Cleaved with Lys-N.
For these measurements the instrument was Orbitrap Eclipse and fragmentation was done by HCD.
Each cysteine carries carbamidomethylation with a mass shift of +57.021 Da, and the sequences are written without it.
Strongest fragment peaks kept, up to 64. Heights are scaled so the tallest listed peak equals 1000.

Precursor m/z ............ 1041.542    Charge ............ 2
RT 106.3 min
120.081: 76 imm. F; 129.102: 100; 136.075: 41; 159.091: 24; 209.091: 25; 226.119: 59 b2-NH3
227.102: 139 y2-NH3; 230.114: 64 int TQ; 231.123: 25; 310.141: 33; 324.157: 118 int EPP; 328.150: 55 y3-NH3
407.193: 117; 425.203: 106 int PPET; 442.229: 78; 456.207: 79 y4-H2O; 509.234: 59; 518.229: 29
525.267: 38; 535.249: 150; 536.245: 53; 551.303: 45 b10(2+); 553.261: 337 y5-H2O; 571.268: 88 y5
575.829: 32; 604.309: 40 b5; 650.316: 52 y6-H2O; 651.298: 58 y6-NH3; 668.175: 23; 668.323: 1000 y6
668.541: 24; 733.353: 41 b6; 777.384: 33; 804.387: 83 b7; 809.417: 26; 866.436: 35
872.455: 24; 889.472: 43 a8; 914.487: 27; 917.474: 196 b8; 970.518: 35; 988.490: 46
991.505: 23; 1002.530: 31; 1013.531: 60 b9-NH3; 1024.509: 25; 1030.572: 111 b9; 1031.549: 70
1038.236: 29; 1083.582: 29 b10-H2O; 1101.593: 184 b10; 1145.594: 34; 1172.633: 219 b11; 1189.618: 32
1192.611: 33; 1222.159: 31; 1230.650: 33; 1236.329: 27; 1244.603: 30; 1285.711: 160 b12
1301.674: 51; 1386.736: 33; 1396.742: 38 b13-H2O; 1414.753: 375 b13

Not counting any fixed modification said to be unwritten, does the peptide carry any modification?
Modifications to report: none.

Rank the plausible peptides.
KNVFDEAILAALEPPETQP (prob. 99%)

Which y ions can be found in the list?
y5 and y6.